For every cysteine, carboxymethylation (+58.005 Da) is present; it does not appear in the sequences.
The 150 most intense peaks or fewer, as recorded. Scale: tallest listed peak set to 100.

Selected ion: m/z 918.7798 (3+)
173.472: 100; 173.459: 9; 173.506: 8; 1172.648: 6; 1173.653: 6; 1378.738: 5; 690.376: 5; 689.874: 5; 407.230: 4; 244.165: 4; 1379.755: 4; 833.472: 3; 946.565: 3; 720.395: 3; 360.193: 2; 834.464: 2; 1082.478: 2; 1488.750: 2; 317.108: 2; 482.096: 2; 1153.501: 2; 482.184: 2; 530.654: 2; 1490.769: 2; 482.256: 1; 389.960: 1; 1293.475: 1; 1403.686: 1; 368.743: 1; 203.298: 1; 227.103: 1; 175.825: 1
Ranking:
1. YYQSPWEQAISNDPELLEALYPK (fairly confident)
Molecular formula: C128H184N28O40
Calculated mass: 2753.3225 Da
Precursor error: -1.8 ppm
Intensity explained: 17%
Bond coverage: 9 of 22
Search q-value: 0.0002
Measured neutral mass: 2753.318 Da
Ions assigned: 244.165 = y2; 407.230 = y3; 720.395 = y6; 833.472 = y7; 946.565 = y8; 1172.648 = y10; 1488.750 = y13; 1082.478 = b8; 1153.501 = b9; 1173.653 = y10 13C

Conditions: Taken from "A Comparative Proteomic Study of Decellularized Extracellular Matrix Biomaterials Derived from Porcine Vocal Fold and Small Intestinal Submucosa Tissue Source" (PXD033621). Source organism: Sus scrofa. Conditions of this sample: material: vocal fold; treatment: decellularized. The peptides come from proteins digested with trypsin. Instrument | Orbitrap Fusion.